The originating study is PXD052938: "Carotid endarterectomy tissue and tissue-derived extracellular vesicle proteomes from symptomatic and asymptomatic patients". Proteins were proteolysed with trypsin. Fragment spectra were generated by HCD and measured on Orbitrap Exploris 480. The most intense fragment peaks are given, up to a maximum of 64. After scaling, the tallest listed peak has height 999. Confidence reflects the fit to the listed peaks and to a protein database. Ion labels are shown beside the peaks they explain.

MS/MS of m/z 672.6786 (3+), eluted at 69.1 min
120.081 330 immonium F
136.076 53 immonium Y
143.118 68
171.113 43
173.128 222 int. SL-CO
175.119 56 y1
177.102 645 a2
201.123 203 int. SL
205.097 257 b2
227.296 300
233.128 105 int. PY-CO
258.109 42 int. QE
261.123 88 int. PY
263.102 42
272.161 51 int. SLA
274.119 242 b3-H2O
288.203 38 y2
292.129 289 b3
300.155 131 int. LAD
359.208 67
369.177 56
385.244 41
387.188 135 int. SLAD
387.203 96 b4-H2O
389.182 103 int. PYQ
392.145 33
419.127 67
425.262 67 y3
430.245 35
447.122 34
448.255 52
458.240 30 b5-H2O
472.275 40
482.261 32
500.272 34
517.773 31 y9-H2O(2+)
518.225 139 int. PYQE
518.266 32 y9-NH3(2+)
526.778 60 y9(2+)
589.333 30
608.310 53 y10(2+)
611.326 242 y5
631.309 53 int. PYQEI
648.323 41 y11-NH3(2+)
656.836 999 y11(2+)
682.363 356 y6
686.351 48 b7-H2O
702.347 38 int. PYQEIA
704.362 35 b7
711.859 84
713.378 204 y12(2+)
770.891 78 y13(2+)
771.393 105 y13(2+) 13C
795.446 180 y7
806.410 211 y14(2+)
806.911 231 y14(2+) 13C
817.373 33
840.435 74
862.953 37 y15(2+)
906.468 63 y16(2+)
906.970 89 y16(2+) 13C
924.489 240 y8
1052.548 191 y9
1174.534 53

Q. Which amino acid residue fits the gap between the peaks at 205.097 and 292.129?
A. Measured gap 87.032 versus residue mass 87.032: a match to serine (S).

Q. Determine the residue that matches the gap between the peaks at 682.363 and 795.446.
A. The residue matching the gap of 113.083 is leucine or isoleucine (L/I), residue mass 113.084.

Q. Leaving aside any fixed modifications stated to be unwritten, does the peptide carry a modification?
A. No, none to report.

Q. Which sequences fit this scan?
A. GFSLADIPYQEIAGEHLR (confidence 0.99)